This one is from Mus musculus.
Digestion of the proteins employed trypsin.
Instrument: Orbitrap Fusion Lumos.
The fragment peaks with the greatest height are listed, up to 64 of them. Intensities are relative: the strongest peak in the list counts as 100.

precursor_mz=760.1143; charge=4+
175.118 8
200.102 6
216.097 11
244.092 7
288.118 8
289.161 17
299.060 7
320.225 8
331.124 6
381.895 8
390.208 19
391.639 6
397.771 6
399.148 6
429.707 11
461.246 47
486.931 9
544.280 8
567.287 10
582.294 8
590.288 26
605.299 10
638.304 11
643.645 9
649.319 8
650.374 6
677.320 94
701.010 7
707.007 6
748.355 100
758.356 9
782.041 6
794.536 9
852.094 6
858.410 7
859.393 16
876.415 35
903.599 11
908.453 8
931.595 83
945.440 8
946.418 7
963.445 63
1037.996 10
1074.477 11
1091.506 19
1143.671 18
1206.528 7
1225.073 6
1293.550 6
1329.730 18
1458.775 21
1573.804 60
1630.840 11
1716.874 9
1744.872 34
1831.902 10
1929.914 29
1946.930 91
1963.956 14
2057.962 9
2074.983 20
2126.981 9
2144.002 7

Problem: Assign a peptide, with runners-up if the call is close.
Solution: [+304.2071]-GK[+304.2071]HPDGEEDGNSDQSQASEATGGR
Probability: 0.99

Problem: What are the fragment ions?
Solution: y_8 = 748.355; y_7 = 677.320; b_13 = 1946.930; b_3 = 931.595; y_10 = 963.445; b_9 = 1573.804; y_5 = 461.246; y_9 = 876.415; b_11 = 1744.872; b_13-17 = 1929.914; y_6 = 590.288; b_8 = 1458.775; b_14 = 2074.983; y_11 = 1091.506; y_4 = 390.208; b_7 = 1329.730; b_5 = 1143.671; y_3 = 289.161; y_9-17 = 859.393; a_3 = 903.599; int(QS) = 216.097; y_9-18^2 = 429.707; y_11-17 = 1074.477; b_10 = 1630.840; b_14^2 = 1037.996; b_12 = 1831.902; a_11 = 1716.874; b_14-17 = 2057.962; b_8^3 = 486.931; b_2 = 794.536; y_1 = 175.118; y_10-18 = 945.440; int(ASE) = 288.118; b_11^3 = 582.294; b_10^3 = 544.280; b_5^3 = 381.895; y_12 = 1206.528; y_10-17 = 946.418; b_15-18 = 2144.002; int(DQ) = 244.092; y_9-18 = 858.410; b_2^2 = 397.771; int(QA) = 200.102; int(SDQ) = 331.124; int(PDGE) = 399.148